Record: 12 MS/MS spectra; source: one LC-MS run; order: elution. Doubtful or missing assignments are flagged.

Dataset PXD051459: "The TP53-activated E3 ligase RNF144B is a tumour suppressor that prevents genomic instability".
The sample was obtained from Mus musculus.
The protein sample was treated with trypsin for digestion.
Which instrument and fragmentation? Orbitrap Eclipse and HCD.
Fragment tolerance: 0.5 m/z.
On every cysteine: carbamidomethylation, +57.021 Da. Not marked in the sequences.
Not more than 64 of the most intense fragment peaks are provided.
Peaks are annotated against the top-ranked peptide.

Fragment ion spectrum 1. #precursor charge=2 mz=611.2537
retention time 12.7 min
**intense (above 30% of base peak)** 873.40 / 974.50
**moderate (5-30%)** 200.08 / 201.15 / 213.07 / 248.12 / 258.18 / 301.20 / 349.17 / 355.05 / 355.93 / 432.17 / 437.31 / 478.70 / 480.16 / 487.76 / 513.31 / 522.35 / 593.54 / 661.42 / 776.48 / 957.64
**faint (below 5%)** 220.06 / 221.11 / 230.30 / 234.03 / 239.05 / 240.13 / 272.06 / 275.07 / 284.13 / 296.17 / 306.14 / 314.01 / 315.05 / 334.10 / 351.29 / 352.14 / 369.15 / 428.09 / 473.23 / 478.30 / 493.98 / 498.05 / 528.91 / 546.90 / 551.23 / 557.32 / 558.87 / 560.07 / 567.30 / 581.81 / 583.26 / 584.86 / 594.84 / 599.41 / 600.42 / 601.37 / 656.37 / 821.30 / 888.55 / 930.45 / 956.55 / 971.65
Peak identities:
| m/z | ion |
|---|---|
| 432.17 | y(3) |
| 661.42 | y(5) |
| 776.48 | y(6) |
| 873.40 | y(7) |
| 437.31 | y(7)++ |
| 974.50 | y(8) |
| 487.76 | y(8)++ |
| 248.12 | b(2) |
| 349.17 | b(3) |
| 956.55 | y(8)-H2O |
| 478.70 | y(8)-H2O++ |
| 220.06 | a(2) |
Proposed peptides:
  SCTPDTQCPR | very high, 99%

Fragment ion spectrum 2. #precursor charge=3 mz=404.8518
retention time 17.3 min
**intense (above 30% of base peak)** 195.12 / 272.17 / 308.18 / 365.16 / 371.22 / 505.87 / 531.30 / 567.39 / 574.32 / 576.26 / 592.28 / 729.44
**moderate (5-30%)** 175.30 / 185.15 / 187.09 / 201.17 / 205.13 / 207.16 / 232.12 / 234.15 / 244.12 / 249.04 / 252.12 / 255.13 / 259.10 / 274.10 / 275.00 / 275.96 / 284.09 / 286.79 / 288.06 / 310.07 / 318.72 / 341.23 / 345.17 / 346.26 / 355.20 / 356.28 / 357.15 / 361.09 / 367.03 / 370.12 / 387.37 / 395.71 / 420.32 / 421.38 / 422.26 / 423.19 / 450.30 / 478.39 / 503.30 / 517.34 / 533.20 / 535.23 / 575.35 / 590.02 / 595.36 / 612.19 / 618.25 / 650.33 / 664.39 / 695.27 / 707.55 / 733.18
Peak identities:
| m/z | ion |
|---|---|
| 272.17 | y(2) |
| 371.22 | y(3) |
| 531.30 | y(4) |
| 618.25 | y(5) |
| 395.71 | y(7)++ |
| 195.12 | b(2) |
| 308.18 | b(3) |
| 423.19 | b(4) |
| 595.36 | b(6) |
| 255.13 | y(2)-NH3 |
Proposed peptides:
  GHLN[+0.9840]GDSCVPR | very high, 98%

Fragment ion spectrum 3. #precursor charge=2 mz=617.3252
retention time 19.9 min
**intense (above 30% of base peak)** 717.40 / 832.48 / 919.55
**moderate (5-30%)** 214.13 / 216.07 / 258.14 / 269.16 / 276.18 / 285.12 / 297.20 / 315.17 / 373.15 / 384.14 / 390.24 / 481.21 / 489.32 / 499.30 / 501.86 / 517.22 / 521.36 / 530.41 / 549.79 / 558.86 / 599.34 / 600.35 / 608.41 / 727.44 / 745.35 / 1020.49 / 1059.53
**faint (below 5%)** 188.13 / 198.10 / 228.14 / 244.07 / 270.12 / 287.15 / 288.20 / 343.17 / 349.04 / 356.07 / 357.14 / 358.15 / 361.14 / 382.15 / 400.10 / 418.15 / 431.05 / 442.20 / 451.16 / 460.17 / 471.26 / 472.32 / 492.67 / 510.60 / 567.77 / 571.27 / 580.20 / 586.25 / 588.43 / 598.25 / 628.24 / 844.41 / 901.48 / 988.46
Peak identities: nothing assigned
Proposed peptides: none found

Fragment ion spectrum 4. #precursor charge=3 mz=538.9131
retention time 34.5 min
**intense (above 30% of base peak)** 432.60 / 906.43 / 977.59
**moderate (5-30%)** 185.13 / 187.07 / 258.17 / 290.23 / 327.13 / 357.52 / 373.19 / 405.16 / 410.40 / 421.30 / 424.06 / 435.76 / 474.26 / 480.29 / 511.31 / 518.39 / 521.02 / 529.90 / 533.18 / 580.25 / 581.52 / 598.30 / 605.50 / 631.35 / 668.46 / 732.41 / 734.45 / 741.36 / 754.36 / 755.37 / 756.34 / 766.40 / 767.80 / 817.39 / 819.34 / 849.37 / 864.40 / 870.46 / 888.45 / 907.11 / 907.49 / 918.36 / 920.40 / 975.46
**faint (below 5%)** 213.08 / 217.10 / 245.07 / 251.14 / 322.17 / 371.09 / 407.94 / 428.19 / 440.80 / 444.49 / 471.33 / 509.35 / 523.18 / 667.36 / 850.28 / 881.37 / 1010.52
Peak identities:
| m/z | ion |
|---|---|
| 373.19 | y(3) |
| 474.26 | y(4) |
| 605.50 | y(5) |
| 734.45 | y(6) |
| 849.37 | y(7) |
| 920.40 | y(8) |
| 509.35 | y(9)++ |
| 251.14 | b(2) |
| 511.31 | b(4) |
| 598.30 | b(5) |
| 766.40 | b(7) |
| 881.37 | b(8) |
| 1010.52 | b(9) |
| 258.17 | y(2)-H2O |
| 580.25 | b(5)-H2O |
| 864.40 | b(8)-NH3 |
| 667.36 | a(6) |
| 432.60 | b(8)-H2O++ or b(8)-NH3++ |
| 533.18 | parent-H2O+++ |
| 850.28 | y(7) iso1 |
Proposed peptides:
  HLMESPAN[+0.9840]EMTPTR | very high, 99%

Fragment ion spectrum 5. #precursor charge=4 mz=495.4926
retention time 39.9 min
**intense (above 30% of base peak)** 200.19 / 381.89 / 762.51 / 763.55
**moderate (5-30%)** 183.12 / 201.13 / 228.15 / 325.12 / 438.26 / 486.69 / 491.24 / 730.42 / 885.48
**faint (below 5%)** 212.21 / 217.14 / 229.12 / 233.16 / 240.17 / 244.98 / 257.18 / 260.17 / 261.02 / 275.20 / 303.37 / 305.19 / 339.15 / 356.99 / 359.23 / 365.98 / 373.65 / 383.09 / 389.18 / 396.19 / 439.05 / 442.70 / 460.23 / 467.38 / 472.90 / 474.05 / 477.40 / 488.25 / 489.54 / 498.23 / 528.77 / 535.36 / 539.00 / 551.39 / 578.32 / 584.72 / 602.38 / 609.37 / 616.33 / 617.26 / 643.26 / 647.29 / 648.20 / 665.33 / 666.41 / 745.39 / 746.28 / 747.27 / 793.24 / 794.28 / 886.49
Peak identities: nothing assigned
Proposed peptides:
  QQTQHAVEGDCDIHVLK picked at isotope +1 | high, 85%

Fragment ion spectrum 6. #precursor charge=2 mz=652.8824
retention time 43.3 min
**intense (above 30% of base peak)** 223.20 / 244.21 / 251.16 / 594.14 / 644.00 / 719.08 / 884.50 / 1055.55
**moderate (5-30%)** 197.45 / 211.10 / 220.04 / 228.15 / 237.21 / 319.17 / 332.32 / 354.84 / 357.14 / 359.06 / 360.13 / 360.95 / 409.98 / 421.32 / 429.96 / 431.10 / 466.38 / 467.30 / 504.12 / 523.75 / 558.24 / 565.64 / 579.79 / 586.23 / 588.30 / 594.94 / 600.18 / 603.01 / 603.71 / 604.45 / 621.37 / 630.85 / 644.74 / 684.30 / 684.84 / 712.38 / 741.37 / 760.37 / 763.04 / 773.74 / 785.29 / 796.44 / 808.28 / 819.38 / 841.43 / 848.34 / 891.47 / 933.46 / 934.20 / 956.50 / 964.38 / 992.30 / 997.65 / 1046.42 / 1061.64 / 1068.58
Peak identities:
| m/z | ion |
|---|---|
| 244.21 | y(2) |
| 684.30 | y(6) |
| 884.50 | y(8) |
| 997.65 | y(9) |
| 421.32 | b(4) |
| 621.37 | b(6) |
| 1061.64 | b(10) |
| 604.45 | y(11)++ or b(6)-NH3 |
| 644.00 | parent-H2O++ |
Proposed peptides:
  PPLIVTPSQQPK | very high, 99%

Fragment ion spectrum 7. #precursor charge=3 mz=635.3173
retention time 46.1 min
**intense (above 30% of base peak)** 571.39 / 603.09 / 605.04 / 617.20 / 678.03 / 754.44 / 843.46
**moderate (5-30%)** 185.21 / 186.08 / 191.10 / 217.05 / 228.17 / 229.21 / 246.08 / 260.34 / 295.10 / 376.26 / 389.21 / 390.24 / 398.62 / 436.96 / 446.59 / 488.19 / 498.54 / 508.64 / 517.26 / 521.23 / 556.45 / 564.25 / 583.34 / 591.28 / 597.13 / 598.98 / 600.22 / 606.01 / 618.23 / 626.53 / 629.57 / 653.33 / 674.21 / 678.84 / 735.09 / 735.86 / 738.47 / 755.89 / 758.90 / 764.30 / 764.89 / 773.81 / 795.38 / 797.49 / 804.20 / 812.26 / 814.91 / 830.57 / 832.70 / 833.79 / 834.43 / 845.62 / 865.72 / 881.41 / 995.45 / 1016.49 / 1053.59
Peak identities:
| m/z | ion |
|---|---|
| 598.98 | y(11)++ |
| 678.03 | y(13)++ |
| 764.30 | b(9) |
| 191.10 | a(2) |
| 521.23 | y(9)++ or a(6) |
Proposed peptides:
  SMGTGDSAGVEVPSSPLRR picked at isotope +1 | moderate, 65%

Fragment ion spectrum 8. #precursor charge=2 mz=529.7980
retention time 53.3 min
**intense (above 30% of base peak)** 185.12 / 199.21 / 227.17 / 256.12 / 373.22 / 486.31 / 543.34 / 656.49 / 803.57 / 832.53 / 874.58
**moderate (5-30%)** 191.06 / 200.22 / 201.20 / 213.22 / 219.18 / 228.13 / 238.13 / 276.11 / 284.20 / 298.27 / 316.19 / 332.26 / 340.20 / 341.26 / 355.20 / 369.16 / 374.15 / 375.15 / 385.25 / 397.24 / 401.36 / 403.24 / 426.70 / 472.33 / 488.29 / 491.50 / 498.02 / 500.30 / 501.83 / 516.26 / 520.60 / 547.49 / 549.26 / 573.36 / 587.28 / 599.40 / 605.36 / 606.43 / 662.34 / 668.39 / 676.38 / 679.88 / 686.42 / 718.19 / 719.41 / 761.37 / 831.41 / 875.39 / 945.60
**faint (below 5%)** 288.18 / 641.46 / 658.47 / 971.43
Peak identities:
| m/z | ion |
|---|---|
| 276.11 | y(2) |
| 373.22 | y(3) |
| 472.33 | y(4) |
| 543.34 | y(5) |
| 656.49 | y(6) |
| 803.57 | y(7) |
| 874.58 | y(8) |
| 486.31 | y(9)++ |
| 185.12 | b(2) |
| 256.12 | b(3) |
| 403.24 | b(4) |
| 516.26 | b(5) |
| 587.28 | b(6) |
| 686.42 | b(7) |
| 355.20 | y(3)-H2O |
| 238.13 | b(3)-H2O |
| 385.25 | b(4)-H2O |
| 668.39 | b(7)-H2O |
| 375.15 | a(4) |
| 488.29 | a(5) |
| 658.47 | a(7) |
| 374.15 | y(3) iso1 |
| 875.39 | y(8) iso1 |
Proposed peptides:
  SPAFLAVPEK | very high, 99%

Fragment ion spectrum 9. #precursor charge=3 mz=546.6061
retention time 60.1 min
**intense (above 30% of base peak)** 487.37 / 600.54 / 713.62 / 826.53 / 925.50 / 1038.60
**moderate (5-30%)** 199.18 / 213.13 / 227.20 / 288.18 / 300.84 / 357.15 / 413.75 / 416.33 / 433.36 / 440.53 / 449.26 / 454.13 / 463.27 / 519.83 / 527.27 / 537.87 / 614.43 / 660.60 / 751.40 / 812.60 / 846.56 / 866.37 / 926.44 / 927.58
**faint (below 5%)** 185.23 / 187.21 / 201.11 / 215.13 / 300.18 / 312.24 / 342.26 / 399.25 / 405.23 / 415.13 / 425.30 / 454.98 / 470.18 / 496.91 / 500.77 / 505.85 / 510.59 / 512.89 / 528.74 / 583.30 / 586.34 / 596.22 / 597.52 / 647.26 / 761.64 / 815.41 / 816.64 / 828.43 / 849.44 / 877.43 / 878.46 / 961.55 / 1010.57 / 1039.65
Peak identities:
| m/z | ion |
|---|---|
| 812.60 | y(7) |
| 1038.60 | y(9) |
| 519.83 | y(9)++ |
| 487.37 | b(4) |
| 600.54 | b(5) |
| 826.53 | b(7) |
| 413.75 | b(7)++ |
| 227.20 | b(2)-H2O |
| 463.27 | y(8)++ or b(8)++ |
| 713.62 | b(6) or y(6) |
| 925.50 | y(8) or b(8) |
| 1039.65 | y(9) iso1 |
Proposed peptides:
  DEQNLLLVHTPDM[+15.9949]P | moderate, 65%

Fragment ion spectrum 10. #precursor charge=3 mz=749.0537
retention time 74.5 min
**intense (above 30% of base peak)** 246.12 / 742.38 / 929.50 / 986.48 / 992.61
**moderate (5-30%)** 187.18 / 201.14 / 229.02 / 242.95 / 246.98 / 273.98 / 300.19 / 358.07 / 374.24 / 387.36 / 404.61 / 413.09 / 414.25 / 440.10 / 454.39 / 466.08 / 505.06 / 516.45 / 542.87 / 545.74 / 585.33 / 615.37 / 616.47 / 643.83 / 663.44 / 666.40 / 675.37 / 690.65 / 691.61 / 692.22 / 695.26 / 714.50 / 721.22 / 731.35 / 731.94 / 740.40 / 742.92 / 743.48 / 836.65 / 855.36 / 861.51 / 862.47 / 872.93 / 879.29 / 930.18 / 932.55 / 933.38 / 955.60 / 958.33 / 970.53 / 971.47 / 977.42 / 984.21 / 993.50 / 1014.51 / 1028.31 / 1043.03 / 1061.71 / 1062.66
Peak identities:
| m/z | ion |
|---|---|
| 374.24 | y(3) |
| 615.37 | y(5) |
| 714.50 | y(6) |
| 861.51 | y(7) |
| 932.55 | y(8) |
| 1061.71 | y(9) |
| 929.50 | y(17)++ |
| 986.48 | y(18)++ |
| 387.36 | b(3) |
| 542.87 | b(10)++ |
| 992.61 | b(18)++ |
| 585.33 | b(5)-NH3 |
| 246.12 | a(2) |
| 742.92 | parent-H2O+++ |
| 1062.66 | y(9) iso1 |
Proposed peptides:
  CLLNTSNHSGVEAFVIQNIK picked at isotope +1 | very high, 98%

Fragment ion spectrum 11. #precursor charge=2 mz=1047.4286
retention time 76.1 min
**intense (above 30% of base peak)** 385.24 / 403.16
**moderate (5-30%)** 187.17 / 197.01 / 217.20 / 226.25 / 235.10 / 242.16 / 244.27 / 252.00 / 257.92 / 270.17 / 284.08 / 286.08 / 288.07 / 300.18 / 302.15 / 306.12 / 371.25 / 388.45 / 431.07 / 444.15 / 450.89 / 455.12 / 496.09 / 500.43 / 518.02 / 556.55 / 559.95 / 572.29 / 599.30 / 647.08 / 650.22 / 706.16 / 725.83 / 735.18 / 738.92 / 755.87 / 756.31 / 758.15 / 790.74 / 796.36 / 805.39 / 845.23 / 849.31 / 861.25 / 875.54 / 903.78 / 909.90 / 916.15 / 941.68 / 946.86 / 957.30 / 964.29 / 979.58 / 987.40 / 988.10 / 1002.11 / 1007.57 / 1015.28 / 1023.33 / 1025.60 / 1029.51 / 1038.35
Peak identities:
| m/z | ion |
|---|---|
| 235.10 | y(2) |
| 306.12 | y(3) |
| 403.16 | y(4) |
| 706.16 | y(7) |
| 805.39 | y(8) |
| 197.01 | b(2) |
| 756.31 | b(7) |
| 288.07 | y(3)-H2O |
| 385.24 | y(4)-H2O |
| 599.30 | a(6) |
| 1038.35 | parent-H2O++ |
Proposed peptides:
  PVPGFEECEDEVTSDPATD | very high, 99%

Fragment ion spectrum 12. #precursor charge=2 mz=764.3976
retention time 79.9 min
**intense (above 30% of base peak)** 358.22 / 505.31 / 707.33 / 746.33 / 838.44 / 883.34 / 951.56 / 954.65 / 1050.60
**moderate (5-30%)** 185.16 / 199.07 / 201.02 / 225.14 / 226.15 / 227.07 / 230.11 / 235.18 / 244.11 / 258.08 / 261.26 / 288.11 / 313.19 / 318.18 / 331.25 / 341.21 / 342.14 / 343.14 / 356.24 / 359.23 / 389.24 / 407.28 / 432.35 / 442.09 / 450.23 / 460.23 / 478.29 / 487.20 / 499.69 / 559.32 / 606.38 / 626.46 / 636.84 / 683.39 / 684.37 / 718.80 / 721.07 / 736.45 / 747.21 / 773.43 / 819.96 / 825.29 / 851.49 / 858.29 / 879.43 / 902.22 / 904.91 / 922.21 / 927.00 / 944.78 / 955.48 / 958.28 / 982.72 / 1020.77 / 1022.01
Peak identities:
| m/z | ion |
|---|---|
| 261.26 | y(2) |
| 358.22 | y(3) |
| 505.31 | y(4) |
| 606.38 | y(5) |
| 707.33 | y(6) |
| 838.44 | y(7) |
| 951.56 | y(8) |
| 1050.60 | y(9) |
| 244.11 | b(3) |
| 331.25 | b(4) |
| 478.29 | b(5) |
| 341.21 | y(3)-NH3 |
| 226.15 | b(3)-H2O |
| 313.19 | b(4)-H2O |
| 460.23 | b(5)-H2O |
| 559.32 | b(6)-H2O |
| 450.23 | a(5) |
| 359.23 | y(3) iso1 |
Proposed peptides:
  AATSFVLMTTFPNK | very high, 99%